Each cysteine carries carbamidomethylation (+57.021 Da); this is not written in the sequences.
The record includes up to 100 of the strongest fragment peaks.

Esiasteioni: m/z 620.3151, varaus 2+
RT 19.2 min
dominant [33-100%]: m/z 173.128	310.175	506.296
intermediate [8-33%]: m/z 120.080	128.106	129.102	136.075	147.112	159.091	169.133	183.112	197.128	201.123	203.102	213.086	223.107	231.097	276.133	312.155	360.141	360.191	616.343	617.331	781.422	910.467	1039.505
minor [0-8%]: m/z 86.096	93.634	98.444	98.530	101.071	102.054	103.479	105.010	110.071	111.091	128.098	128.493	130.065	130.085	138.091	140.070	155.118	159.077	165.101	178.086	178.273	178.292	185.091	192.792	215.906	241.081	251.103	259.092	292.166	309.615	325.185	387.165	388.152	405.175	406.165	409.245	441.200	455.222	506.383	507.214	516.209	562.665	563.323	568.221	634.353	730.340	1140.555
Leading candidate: VTEEFQPVYK
Estimated confidence: very strong, 99%
Molecular formula: C58H86N12O18; Intensity explained: 74%; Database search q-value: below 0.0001; Species: Homo sapiens
Matched peaks: 101.071: immonium Q; 102.054: immonium E; 120.080: immonium F; 129.102: y1-H2O; 130.085: y1-NH3; 136.075: immonium Y; 147.112: y1; 169.133: PV-CO internal; 173.128: a2; 183.112: b2-H2O; 197.128: PV internal; 201.123: b2; 203.102: TE-CO internal; 213.086: TE-H2O internal; 231.097: TE internal; 241.081: EE-H2O internal; 259.092: EE internal; 276.133: FQ internal; 292.166: y2-H2O; 310.175: y2; 312.155: b3-H2O; 325.185: QPV internal; 360.141: TEE internal; 360.191: PVY internal; 387.165: EFQ-H2O internal; 405.175: EFQ internal; 409.245: y3; 441.200: b4-H2O; 506.296: y4; 617.331: y5-NH3; 634.353: y5; 781.422: y6; 910.467: y7; 1039.505: y8; 1140.555: y9

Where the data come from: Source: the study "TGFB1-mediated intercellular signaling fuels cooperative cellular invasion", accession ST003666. The analysed material came from Homo sapiens. Sample details: material: conditioned medium; strain: leader subpopulation. Enzyme used for proteolysis: trypsin. The instrument in this experiment was Thermo Orbitrap Fusion Lumos Tribrid; ions were fragmented by HCD.